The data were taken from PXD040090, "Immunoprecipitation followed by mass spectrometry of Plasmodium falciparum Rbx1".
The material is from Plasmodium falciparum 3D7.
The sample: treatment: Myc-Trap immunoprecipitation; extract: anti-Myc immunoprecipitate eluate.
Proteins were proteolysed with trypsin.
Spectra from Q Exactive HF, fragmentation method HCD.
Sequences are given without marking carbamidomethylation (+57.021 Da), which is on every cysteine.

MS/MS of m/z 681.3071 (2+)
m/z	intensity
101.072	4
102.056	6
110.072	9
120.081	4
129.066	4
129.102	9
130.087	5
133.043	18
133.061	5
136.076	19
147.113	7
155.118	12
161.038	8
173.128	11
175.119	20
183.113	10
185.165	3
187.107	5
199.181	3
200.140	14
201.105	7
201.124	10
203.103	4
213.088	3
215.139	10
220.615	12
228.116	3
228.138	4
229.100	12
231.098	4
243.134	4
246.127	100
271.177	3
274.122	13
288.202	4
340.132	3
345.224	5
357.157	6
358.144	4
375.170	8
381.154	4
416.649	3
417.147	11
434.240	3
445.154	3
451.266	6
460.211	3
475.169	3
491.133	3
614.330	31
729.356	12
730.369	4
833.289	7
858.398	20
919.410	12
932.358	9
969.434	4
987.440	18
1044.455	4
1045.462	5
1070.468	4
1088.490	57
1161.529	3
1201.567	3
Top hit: CLTEEDYYIR (high)
Modifications: only the fixed ones; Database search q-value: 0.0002; Protein: 26S protease regulatory subunit 6B, putative (PF3D7_0413600, Q8I1V1); Protein's organism: Plasmodium falciparum; Precursor neutral mass: 1360.600 Da; Order taken from the database: none
Marked peaks: 175.119 y1+, 288.202 y2+, 451.266 y3+, 614.330 y4+, 729.356 y5+, 858.398 y6+, 987.440 y7+, 1088.490 y8+, 1201.567 y9+, 274.122 b2+, 375.170 b3+, 271.177 y2-NH3+, 434.240 y3-NH3+, 969.434 y7-H2O+, 357.157 b3-H2O+, 133.043 a1+, 246.127 a2+, 203.103 internal TE-CO, 213.088 internal TE-H2O, 215.139 internal LT, 231.098 internal TE, 475.169 internal TEED, 102.056 imm(E), 136.076 imm(Y)